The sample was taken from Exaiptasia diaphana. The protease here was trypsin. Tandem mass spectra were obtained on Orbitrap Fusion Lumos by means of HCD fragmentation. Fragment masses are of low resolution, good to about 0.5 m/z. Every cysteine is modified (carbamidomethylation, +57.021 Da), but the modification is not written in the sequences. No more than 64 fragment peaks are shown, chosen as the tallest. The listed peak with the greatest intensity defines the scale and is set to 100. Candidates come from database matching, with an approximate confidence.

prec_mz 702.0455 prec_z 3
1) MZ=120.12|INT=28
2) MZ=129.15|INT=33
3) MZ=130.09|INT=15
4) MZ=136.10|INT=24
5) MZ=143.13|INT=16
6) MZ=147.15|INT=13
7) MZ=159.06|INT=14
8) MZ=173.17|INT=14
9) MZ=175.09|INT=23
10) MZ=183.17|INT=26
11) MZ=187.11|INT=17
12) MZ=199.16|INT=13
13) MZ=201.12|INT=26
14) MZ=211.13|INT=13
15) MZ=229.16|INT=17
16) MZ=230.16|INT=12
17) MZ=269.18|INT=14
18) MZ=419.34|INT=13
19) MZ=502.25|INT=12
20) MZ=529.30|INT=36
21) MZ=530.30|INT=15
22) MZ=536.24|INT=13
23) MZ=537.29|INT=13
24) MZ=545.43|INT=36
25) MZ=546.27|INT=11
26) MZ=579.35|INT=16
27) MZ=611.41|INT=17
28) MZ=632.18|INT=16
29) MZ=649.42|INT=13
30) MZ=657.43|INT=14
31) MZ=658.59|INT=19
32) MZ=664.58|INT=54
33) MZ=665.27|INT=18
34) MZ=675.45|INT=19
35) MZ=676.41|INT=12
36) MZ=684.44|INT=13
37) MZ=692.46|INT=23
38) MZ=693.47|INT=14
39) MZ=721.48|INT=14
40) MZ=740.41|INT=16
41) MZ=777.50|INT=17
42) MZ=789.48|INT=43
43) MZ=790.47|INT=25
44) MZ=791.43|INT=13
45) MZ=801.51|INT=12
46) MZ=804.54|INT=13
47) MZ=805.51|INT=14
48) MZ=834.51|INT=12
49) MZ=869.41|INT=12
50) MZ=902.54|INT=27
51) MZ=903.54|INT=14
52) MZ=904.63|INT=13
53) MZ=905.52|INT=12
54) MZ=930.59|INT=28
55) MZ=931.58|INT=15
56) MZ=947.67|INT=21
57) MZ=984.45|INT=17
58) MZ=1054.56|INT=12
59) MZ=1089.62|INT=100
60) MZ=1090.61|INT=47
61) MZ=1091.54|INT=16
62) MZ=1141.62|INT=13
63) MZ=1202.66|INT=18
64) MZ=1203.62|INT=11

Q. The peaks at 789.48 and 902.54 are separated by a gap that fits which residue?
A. They sit 113.06 apart, and that matches leucine or isoleucine (L/I) (residue mass 113.08).

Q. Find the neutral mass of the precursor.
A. Mass (neutral) 2103.115 Da, computed as (m/z − 1.00728) × 3.

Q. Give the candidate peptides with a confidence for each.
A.
* LPPGNYFIIPSTFKPQER: confident, 99%

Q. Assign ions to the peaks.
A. 175.09: y1, 529.30: y4, 657.43: y5, 804.54: y6, 905.52: y7, 1089.62: y9, 545.43: y9^2, 1202.66: y10, 658.59: y11^2, 947.67: y16^2, 664.58: y17^3, 211.13: b2, 789.48: b7, 902.54: b8, 183.17: a2, 120.12: immonium F, 136.10: immonium Y, 530.30: y4 iso1, 790.47: b7 iso1, 903.54: b8 iso1, 1090.61: y9 iso1, 1203.62: y10 iso1

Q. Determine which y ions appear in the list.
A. y1, y4, y5, y6, y7, y9, y10, y11, y16 and y17.